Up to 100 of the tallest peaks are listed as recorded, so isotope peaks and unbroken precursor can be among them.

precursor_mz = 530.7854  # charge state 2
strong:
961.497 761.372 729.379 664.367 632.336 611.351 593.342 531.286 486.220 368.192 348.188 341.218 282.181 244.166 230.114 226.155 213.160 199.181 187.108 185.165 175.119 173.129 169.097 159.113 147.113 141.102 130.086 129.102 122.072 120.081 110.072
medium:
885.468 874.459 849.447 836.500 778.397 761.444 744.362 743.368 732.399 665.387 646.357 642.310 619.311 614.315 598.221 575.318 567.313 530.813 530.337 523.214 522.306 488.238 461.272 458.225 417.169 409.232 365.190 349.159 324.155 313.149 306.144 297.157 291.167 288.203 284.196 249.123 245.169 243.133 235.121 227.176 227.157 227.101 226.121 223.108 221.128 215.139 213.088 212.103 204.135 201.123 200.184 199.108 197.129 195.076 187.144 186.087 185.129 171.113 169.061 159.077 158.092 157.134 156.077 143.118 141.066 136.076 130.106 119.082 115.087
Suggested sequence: VSIEGNIGSGK
Est. probability: 0.99
Chemical formula: C44H77N13O17; Precursor error: +0.2 ppm; Explained intensity: 23%; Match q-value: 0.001; Precursor neutral mass: 1059.556 Da; Residues the ladder does not order: I3-E4
Fragment ions:
129.102	y1-H2O
130.086	y1-NH3
130.106	y1-H2O isotope
147.113	y1
159.113	a2
169.097	b2-H2O
187.108	b2
204.135	y2
282.181	b3-H2O
291.167	y3
348.188	y4
461.272	y5
575.318	y6
632.336	y7
743.368	y8-H2O
874.459	y9
961.497	y10

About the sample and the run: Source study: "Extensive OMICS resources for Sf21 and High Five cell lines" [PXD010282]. Species listed for the study: Spodoptera frugiperda and Trichoplusia ni. Recorded for this sample: strain: Sf21; material: cells; extract: tryptic peptides, high pH reversed-phase prefractionated; method: MaxQuant Andromeda peak list, HCD FTMS. The peptides result from digestion with trypsin. Charge deconvolution was applied to those fragments whose charge was readable.